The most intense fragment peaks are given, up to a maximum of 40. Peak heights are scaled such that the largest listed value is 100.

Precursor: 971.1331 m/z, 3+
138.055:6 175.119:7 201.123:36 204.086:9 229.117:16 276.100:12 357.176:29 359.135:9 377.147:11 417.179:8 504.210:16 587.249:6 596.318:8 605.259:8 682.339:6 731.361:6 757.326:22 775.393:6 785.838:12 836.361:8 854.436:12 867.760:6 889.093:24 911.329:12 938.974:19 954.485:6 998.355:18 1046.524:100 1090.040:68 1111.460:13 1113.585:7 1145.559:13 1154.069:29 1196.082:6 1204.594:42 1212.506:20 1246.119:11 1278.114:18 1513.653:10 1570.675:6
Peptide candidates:
* DIQM[+15.9949]TQSPSSLSASVGDRVTITC[+57.0215]RASQ (good)
Formula: C116H199N37O46S2 | Calculated monoisotopic mass: 2910.3811 Da | Precursor mass error: -1.3 ppm | Cleavages seen: 10 of 26 | Precursor neutral mass: 2910.377 Da | Order not fixed by the main ion series: D1-I2, P8-S9, S10-A13, S14-V15, G16-D17, R18-Q27
Fragment annotation:
a2 201.12
b2 229.12
int QM[+15.9949] 276.10
b3 357.18
int QM[+15.9949]T-18 359.14
int QM[+15.9949]T 377.15
b4 504.21
b5-18 587.25
y10^2 596.32
b5 605.26
y12^2 682.34
y14^2 775.39
y18^2 954.49
y20^2 1046.52
y21^2 1090.04
y22-17^2 1145.56
y22^2 1154.07
y23-17^2 1196.08
y23^2 1204.59
y24-64^2 1246.12
y24^2 1278.11

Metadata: The sample under study is from Homo sapiens. Ion dissociation was performed by HCD.